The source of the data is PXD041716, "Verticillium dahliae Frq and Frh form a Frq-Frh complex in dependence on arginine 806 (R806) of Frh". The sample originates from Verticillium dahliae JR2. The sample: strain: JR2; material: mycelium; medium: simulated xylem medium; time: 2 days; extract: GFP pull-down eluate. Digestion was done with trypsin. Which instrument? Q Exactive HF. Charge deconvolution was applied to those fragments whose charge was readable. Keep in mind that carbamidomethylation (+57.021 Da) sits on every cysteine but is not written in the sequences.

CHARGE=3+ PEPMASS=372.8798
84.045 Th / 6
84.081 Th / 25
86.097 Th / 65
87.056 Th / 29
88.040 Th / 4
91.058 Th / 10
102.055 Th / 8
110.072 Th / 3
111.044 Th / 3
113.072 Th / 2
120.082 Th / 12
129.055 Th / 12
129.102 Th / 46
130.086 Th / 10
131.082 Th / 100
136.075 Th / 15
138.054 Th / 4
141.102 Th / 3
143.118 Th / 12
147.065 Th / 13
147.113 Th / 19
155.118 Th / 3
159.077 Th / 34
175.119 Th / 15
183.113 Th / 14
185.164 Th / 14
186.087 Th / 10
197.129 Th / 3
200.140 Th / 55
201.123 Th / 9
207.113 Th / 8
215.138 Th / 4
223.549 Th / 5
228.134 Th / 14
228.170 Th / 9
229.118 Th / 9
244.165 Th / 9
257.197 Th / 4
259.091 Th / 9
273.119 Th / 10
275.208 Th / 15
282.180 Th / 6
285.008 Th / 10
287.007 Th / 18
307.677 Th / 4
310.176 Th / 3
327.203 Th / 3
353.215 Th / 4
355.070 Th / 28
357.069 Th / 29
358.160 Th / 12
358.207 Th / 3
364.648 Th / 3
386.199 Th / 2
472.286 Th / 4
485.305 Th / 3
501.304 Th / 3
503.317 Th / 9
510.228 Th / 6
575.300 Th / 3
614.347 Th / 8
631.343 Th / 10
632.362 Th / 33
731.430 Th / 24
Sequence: SANLVEEVKK [very strong, 99%]
Molecular formula: C48H85N13O17
Calculated mass: 1115.6186 Da
Intensity explained: 54%
Bonds covered: 7 of 9
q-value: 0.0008
Protein's organism: Verticillium dahliae
Neutral mass: 1115.618 Da
Order not fixed by the main ion series: S1-A2, E7-V8
What each peak is: y1 at 147.113, y2 at 275.208, y4 at 503.317, y5 at 632.362, y6 at 731.430, b2 at 159.077, b3 at 273.119, b4 at 386.199, y1-H2O at 129.102, y1-NH3 at 130.086, y2-H2O at 257.197, y4-H2O at 485.305, y5-H2O at 614.347, y5-H2O++ at 307.677, a2 at 131.082, a4 at 358.207, int NLV at 327.203, int VEE at 358.160, imm E-H2O at 84.045, imm K-NH3 at 84.081, imm L/I at 86.097, imm N at 87.056, imm E at 102.055